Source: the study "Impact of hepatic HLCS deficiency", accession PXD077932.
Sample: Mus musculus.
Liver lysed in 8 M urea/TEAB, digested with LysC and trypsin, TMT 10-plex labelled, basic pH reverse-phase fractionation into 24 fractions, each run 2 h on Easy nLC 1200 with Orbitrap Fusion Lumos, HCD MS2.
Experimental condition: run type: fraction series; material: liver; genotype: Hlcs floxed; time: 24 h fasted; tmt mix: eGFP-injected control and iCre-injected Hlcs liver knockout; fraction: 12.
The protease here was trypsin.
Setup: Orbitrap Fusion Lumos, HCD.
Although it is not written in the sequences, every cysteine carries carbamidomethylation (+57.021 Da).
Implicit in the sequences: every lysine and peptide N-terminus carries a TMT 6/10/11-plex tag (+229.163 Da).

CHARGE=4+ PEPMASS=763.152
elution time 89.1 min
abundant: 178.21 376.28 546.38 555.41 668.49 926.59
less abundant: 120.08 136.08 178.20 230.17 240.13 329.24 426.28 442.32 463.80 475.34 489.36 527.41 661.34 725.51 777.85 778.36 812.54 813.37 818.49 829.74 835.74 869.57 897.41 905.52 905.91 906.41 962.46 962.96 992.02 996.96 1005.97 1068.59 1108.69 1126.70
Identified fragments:
376.28,y1
475.34,y2
546.38,y3
818.49,y6
905.52,y7
1068.59,y8
777.85,y12²⁺
813.37,y13²⁺
905.91,y15²⁺
962.46,y16²⁺
1005.97,y17²⁺
329.24,b1
442.32,b2
555.41,b3
668.49,b4
725.51,b5
812.54,b6
869.57,b7
926.59,b8
1126.70,b10
996.96,y17-H2O²⁺
1108.69,b10-H2O
527.41,a3
120.08,Imm-F
136.08,Imm-Y
230.17,tag ion
778.36,y12²⁺ iso1
906.41,y15²⁺ iso1
962.96,y16²⁺ iso1
Shortlist: {"VLILGSGGLSIGQAGEFDYSGSQAVK with a calcium ion in place of two protons (+37.947 Da); the site is not settled": "90%"}